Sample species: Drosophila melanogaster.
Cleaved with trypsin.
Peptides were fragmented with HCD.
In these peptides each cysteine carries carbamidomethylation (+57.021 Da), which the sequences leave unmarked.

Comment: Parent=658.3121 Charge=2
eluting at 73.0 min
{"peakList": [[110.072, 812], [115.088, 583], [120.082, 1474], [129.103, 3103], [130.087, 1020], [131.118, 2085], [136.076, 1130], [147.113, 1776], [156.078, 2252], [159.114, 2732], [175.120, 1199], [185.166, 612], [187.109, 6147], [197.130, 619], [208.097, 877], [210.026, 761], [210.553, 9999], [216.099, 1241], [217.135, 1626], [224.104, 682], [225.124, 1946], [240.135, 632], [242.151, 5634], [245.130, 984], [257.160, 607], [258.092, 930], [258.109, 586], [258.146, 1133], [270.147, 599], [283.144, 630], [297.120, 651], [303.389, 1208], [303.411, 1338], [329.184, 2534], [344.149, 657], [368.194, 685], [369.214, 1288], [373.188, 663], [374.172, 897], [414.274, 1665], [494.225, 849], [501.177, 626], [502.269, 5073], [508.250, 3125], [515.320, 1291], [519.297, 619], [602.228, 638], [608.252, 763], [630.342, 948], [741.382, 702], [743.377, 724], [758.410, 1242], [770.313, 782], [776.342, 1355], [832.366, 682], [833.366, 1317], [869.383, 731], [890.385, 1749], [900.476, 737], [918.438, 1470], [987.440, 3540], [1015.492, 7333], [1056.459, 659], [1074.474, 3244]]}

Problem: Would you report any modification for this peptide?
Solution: Negative.

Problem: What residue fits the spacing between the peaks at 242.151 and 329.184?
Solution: The spacing of 87.033 matches serine (S), whose residue mass is 87.032.

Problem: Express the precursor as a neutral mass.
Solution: The calculation (m/z − 1.00728) × 2 returns 1314.610 Da.

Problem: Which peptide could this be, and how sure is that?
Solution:
  IQSPGGPASMYAH (prob. 99%)

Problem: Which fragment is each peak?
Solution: y1 (156.078), y5 (608.252), y7 (776.342), y8 (833.366), y9 (890.385), y10 (987.440), y10^2 (494.225), y11 (1074.474), b2 (242.151), b3 (329.184), y11-18 (1056.459), b2-17 (225.124), GGPA internal (283.144), imm. H (110.072), imm. Y (136.076)

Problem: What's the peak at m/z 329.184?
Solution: That's b3 at m/z 329.184, in other words the first 3 residues (IQS), charge 1+.

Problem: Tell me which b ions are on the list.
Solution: b2 and b3.

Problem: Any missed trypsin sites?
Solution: No.

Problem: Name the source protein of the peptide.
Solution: GH14121p (Dmel\CG8043, Q9VHN4), residues 71 to 83.